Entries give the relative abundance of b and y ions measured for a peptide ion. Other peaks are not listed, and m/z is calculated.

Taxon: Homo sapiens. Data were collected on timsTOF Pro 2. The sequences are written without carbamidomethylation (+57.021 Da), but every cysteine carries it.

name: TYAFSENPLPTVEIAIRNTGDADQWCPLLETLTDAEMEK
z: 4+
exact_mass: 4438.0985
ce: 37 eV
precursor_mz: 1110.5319
mz_array: [336.155, 407.196, 519.245, 536.238, 607.276, 699.298, 722.303, 745.376, 823.350, 825.392, 918.431, 936.434, 1009.023, 1023.478, 1037.482, 1088.058, 1166.525, 1181.090, 1238.603, 1302.632, 1320.647, 1392.693, 1395.672, 1475.688, 1489.745]
intensity_array: [40, 61, 67, 50, 41, 42, 10, 70, 40, 100, 46, 39, 46, 45, 50, 42, 24, 40, 30, 51, 58, 32, 35, 34, 29]
label: ["b3", "y3", "y9^2", "y4", "y5", "b6", "y6", "y13^2", "y7", "y14^2", "y15^2", "y8", "b18^2", "b9", "y9", "b20^2", "y10", "b22^2", "b23^2", "b24^2", "b12", "y12", "b25^2", "b26^2", "y13"]

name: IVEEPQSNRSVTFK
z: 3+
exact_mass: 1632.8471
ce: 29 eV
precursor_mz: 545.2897
mz_array: [294.181, 342.202, 395.229, 471.245, 494.297, 533.786, 581.329, 582.312, 620.320, 646.833, 696.356, 711.355, 737.430, 744.378, 760.889, 851.473, 938.505, 1066.564, 1163.617, 1292.659]
intensity_array: [20, 11, 6, 6, 6, 10, 7, 68, 16, 16, 3, 100, 7, 11, 69, 4, 6, 6, 14, 4]
label: ["y2", "b3", "y3", "b4", "y4", "y9^2", "y5", "y10^2", "b11^2", "y11^2", "b6", "y12^2", "y6", "b13^2", "y13^2", "y7", "y8", "y9", "y10", "y11"]

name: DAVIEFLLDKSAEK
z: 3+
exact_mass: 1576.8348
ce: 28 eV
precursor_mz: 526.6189
mz_array: [286.140, 399.224, 434.225, 525.795, 528.266, 562.320, 590.316, 646.858, 677.346, 696.393, 716.372, 790.430, 903.515, 1050.583, 1179.626]
intensity_array: [57, 40, 64, 12, 42, 41, 53, 69, 55, 100, 61, 55, 39, 36, 33]
label: ["b3", "b4", "y4", "y9^2", "b5", "y5", "y10^2", "y11^2", "y6", "y12^2", "b13^2", "y7", "y8", "y9", "y10"]

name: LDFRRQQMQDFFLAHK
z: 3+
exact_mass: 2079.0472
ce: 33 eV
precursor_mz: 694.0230
mz_array: [284.172, 355.209, 468.293, 615.361, 659.820, 688.389, 696.840, 733.354, 762.430, 806.888, 863.430, 877.457, 898.949, 944.506, 967.478]
intensity_array: [85, 44, 59, 49, 89, 100, 54, 64, 52, 24, 43, 41, 84, 45, 59]
label: ["y2", "y3", "y4", "y5", "b10^2", "b5", "y11^2", "b11^2", "y6", "b12^2", "b13^2", "y7", "b14^2", "b7", "b15^2"]

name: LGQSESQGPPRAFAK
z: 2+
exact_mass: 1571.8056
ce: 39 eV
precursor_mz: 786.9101
mz_array: [299.171, 386.203, 436.255, 602.278, 689.409, 730.337, 786.462, 787.358, 843.484, 971.542, 1058.574, 1137.565, 1187.617, 1208.602, 1274.649, 1426.707]
intensity_array: [58, 47, 8, 67, 52, 70, 67, 100, 78, 41, 67, 15, 23, 9, 43, 33]
label: ["b3", "b4", "y4", "b6", "y6", "b7", "y7", "b8", "y8", "y9", "y10", "b11", "y11", "b12", "y12", "b14"]

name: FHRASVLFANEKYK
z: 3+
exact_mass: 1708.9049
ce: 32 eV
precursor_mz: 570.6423
mz_array: [300.156, 310.176, 349.690, 376.701, 406.232, 438.271, 441.236, 450.235, 479.767, 506.777, 515.285, 556.311, 567.314, 572.307, 599.305, 636.828, 681.357, 698.373, 713.396, 752.394, 781.926, 782.407, 811.457, 899.462, 958.526, 1012.546, 1029.563]
intensity_array: [19, 30, 55, 37, 100, 26, 22, 42, 51, 37, 45, 33, 49, 12, 13, 38, 27, 72, 24, 97, 34, 20, 53, 55, 26, 20, 13]
label: ["b5^2", "y2", "b6^2", "y6^2", "b7^2", "y3", "b3", "y7^2", "b8^2", "y8^2", "b9^2", "y9^2", "y4", "b10^2", "b5", "b11^2", "y5", "b6", "y12^2", "y6", "y13^2", "b13^2", "b7", "y7", "b8", "y8", "b9"]

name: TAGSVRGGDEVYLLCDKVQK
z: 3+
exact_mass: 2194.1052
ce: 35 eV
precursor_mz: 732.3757
mz_array: [401.196, 445.742, 502.284, 502.335, 515.252, 583.816, 596.783, 617.362, 653.325, 777.392, 801.385, 847.396, 890.457, 890.476, 930.428, 983.507, 1003.560, 1012.018, 1025.007, 1029.496, 1192.559, 1305.643]
intensity_array: [50, 68, 31, 21, 63, 50, 62, 40, 39, 100, 13, 36, 33, 47, 43, 40, 30, 21, 63, 27, 50, 25]
label: ["b9^2", "y7^2", "y8^2", "y4", "b11^2", "y9^2", "b12^2", "y5", "b13^2", "y6", "b9", "b16^2", "y15^2", "y7", "b10", "y17^2", "y8", "y18^2", "b19^2", "b11", "b12", "b13"]

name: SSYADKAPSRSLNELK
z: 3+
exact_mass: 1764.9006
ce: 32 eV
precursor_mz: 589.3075
mz_array: [409.172, 522.296, 524.199, 557.814, 621.862, 679.375, 689.341, 714.894, 723.331, 753.863, 796.426, 859.500, 1043.584]
intensity_array: [20, 34, 36, 39, 34, 24, 15, 100, 28, 41, 30, 11, 18]
label: ["b4", "y9^2", "b5", "y10^2", "y11^2", "y12^2", "b13^2", "y13^2", "b7", "b14^2", "y14^2", "y7", "y9"]

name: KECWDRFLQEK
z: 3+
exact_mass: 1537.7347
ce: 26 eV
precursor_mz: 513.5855
mz_array: [258.145, 404.214, 517.298, 561.291, 568.271, 632.301, 641.306, 664.366, 696.822, 705.827, 719.282, 1135.535]
intensity_array: [49, 61, 26, 77, 74, 62, 100, 44, 61, 92, 18, 26]
label: ["b2", "y3", "y4", "y8^2", "b8^2", "b9^2", "y9^2", "y5", "b10^2", "y10^2", "b5", "b8"]